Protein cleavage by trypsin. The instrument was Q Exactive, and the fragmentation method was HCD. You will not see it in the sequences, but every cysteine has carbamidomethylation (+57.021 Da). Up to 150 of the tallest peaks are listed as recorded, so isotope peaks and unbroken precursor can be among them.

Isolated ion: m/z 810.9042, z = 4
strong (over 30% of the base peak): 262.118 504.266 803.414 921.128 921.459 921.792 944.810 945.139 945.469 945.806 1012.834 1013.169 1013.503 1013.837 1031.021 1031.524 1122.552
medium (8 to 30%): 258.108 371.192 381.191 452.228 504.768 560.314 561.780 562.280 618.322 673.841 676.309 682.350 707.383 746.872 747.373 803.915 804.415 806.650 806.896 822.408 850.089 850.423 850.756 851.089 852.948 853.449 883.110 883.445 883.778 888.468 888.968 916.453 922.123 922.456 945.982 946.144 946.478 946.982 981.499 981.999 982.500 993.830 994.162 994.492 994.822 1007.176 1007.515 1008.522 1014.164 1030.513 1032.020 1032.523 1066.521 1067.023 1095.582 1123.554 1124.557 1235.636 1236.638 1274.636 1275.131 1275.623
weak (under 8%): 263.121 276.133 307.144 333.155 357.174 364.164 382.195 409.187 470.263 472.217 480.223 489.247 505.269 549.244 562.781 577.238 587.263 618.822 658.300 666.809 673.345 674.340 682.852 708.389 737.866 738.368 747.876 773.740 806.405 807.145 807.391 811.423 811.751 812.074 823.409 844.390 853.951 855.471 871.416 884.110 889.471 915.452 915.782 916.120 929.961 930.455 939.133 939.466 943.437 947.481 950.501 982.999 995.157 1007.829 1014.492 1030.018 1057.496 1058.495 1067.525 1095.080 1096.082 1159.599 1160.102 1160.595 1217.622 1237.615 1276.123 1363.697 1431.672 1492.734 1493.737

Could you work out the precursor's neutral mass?
First m/z − 1.00728, then × 4: 3239.588 Da.

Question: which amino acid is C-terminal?
R (arginine).

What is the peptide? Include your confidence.
GFGFANVDDEKVADAVIEQLN[+0.9840]GKDFGGSALR 99%

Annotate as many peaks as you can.
258.108 [EQ internal], 262.118 [b3], 263.121 [b3 13C], 276.133 [GFA internal], 333.155 [FAN internal], 357.174 [QLN[+0.9840] internal], 371.192 [IEQ internal], 381.191 [a4], 382.195 [a4 13C], 409.187 [b4], 452.228 [a5], 470.263 [VIEQ internal], 480.223 [b5], 504.266 [y10^2], 504.768 [y10^2 13C], 505.269 [y10^2 13C2], 560.314 [y6], 561.780 [y11^2], 562.280 [y11^2 13C], 562.781 [y11^2 13C2], 577.238 [b6-NH3], 618.322 [y12^2], 618.822 [y12^2 13C], 666.809 [b13-H2O^2], 673.345 [y13-H2O^2], 673.841 [y13-NH3^2], 674.340 [y13-NH3^2 13C], 676.309 [b7-NH3], 682.350 [y13^2], 682.852 [y13^2 13C], 707.383 [y7], 708.389 [y7 13C], 737.866 [y14-H2O^2], 738.368 [y14-H2O^2 13C], 746.872 [y14^2], 747.373 [y14^2 13C], 747.876 [y14^2 13C2], 803.414 [y15^2], 803.915 [y15^2 13C], 804.415 [y15^2 13C2], 806.650 [parent-NH3^4], 806.896 [parent-NH3^4 13C], 807.145 [parent-NH3^4 13C2], 807.391 [parent-NH3^4 13C3], 822.408 [y8], 823.409 [y8 13C], 850.089 [y24^3], 850.423 [y24^3 13C], 850.756 [y24^3 13C2], 851.089 [y24^3 13C3], 852.948 [y16^2], 853.449 [y16^2 13C], 853.951 [y16^2 13C2], 883.110 [y25^3], 883.445 [y25^3 13C], 883.778 [y25^3 13C2], 884.110 [y25^3 13C3], 888.468 [y17^2], 888.968 [y17^2 13C], 889.471 [y17^2 13C2], 921.128 [y26^3], 921.459 [y26^3 13C], 921.792 [y26^3 13C2], 922.123 [y26^3 13C3], 944.810 [y27^3], 945.139 [y27^3 13C], 945.469 [y27^3 13C2], 945.806 [y27^3 13C3], 950.501 [y9], 981.499 [y19^2], 981.999 [y19^2 13C], 982.500 [y19^2 13C2], 982.999 [y19^2 13C3], 993.830 [y28^3], 994.162 [y28^3 13C], 994.492 [y28^3 13C2], 994.822 [y28^3 13C3], 1012.834 [y29^3], 1013.169 [y29^3 13C], 1013.503 [y29^3 13C2], 1013.837 [y29^3 13C3], 1095.080 [y21^2], 1095.582 [y21^2 13C], 1096.082 [y21^2 13C2], 1122.552 [y11], 1123.554 [y11 13C], 1124.557 [y11 13C2], 1159.599 [y22^2], 1160.102 [y22^2 13C], 1160.595 [y22^2 13C2], 1235.636 [y12], 1236.638 [y12 13C], 1274.636 [y24^2], 1275.131 [y24^2 13C], 1275.623 [y24^2 13C2], 1276.123 [y24^2 13C3], 1363.697 [y13], 1492.734 [y14], 1493.737 [y14 13C]